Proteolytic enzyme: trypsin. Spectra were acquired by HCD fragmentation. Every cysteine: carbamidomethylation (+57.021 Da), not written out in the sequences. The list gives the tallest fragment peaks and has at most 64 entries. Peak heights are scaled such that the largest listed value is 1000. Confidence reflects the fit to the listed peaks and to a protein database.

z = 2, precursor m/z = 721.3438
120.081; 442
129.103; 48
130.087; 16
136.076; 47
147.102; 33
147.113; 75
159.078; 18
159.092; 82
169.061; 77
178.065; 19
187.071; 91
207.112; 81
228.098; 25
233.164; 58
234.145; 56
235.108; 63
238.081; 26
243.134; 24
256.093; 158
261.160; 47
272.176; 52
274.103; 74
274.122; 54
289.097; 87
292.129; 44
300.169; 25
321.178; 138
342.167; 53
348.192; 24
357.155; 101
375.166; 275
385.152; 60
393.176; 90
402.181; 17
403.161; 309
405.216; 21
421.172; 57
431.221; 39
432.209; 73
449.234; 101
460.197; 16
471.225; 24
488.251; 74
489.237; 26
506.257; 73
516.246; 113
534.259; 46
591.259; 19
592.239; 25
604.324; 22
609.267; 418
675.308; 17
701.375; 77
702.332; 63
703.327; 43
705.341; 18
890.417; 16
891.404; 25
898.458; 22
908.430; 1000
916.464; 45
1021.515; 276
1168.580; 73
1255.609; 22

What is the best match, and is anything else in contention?
1) EGSFLWLCQSSK [0.99]

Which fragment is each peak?
147.113 -> y1 | 234.145 -> y2 | 321.178 -> y3 | 449.234 -> y4 | 609.267 -> y5 | 908.430 -> y7 | 1021.515 -> y8 | 1168.580 -> y9 | 1255.609 -> y10 | 187.071 -> b2 | 274.103 -> b3 | 421.172 -> b4 | 534.259 -> b5 | 129.103 -> y1-18 | 130.087 -> y1-17 | 431.221 -> y4-18 | 432.209 -> y4-17 | 591.259 -> y5-18 | 592.239 -> y5-17 | 890.417 -> y7-18 | 891.404 -> y7-17 | 169.061 -> b2-18 | 256.093 -> b3-18 | 403.161 -> b4-18 | 516.246 -> b5-18 | 702.332 -> b6-18 | 159.078 -> a2 | 393.176 -> a4 | 207.112 -> internal SF-28 | 233.164 -> internal FL-28 | 235.108 -> internal SF | 261.160 -> internal FL | 272.176 -> internal LW-28 | 274.122 -> internal LC | 289.097 -> internal CQ | 292.129 -> internal GSF | 300.169 -> internal LW | 348.192 -> internal SFL | 402.181 -> internal LCQ | 405.216 -> internal GSFL | 120.081 -> immonium F | 159.092 -> immonium W

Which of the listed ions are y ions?
y1, y2, y3, y4, y5, y7, y8, y9 and y10.

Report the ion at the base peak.
The peak at m/z 908.430 comes from y7, that is, the last 7 residues (WLCQSSK), charge 1+.

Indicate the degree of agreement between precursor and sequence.
Expected m/z 721.3427; deviation +1.6 ppm.